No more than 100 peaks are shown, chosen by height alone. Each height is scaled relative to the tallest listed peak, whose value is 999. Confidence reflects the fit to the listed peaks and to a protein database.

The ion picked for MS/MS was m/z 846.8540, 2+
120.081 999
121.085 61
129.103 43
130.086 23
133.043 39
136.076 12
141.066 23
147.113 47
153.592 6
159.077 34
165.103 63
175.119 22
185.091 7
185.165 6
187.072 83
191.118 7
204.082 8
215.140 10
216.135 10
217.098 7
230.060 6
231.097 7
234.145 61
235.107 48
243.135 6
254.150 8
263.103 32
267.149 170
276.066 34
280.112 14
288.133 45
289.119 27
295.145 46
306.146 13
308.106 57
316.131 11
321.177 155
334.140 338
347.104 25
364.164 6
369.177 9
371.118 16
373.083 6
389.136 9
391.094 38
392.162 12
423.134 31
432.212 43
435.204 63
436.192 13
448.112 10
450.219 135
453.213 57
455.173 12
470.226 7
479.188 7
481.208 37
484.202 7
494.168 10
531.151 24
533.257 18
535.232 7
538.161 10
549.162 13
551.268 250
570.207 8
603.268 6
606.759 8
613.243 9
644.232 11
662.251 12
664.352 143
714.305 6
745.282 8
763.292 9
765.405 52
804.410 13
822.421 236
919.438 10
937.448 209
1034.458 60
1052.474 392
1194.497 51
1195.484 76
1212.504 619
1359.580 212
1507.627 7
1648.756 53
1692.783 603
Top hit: ADFFC[+57.0215]DDGTLTESSK
Posterior probability: 99%
PTMs: carbamidomethylation on C5; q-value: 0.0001; Precursor neutral mass: 1691.693 Da; Order not fixed by the main ion series: A1-D2
Labelled peaks:
  120.08 imm F
  121.09 imm F M+1
  129.10 y1-H2O
  130.09 y1-NH3
  133.04 imm C(cam)
  147.11 y1
  159.08 a2
  187.07 b2
  215.14 TL internal
  216.14 y2-H2O
  231.10 TE internal
  234.15 y2
  235.11 DF-CO internal
  263.10 DF internal
  267.15 FF-CO internal
  276.07 C[+57.0215]D internal
  280.11 FC[+57.0215]-CO internal
  295.15 FF internal
  306.15 a3
  308.11 FC[+57.0215] internal
  316.13 b3-H2O
  321.18 y3
  334.14 b3
  391.09 C[+57.0215]DD internal
  423.13 FC[+57.0215]D internal
  432.21 y4-H2O
  448.11 C[+57.0215]DDG internal
  450.22 y4
  453.21 a4
  455.17 FFC[+57.0215] internal
  481.21 b4
  533.26 y5-H2O
  538.16 FC[+57.0215]DD internal
  551.27 y5
  606.76 y11++
  664.35 y6
  765.41 y7
  804.41 y8-H2O
  822.42 y8
  919.44 y9-H2O
  937.45 y9
  1034.46 y10-H2O
  1052.47 y10
  1194.50 y11-H2O
  1195.48 y11-NH3
  1212.50 y11
  1359.58 y12

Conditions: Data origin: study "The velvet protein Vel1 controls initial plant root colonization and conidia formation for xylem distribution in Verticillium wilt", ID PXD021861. Sampled organism(s): Verticillium dahliae JR2. Sample conditions: strain: JR2; material: mycelium; medium: potato dextrose medium; time: 72 h growth; extract: GFP-Trap affinity pull-down. Cleaved with trypsin. Instrument used: Q Exactive HF. Where isotope peaks gave a fragment's charge, it was converted to its singly charged m/z.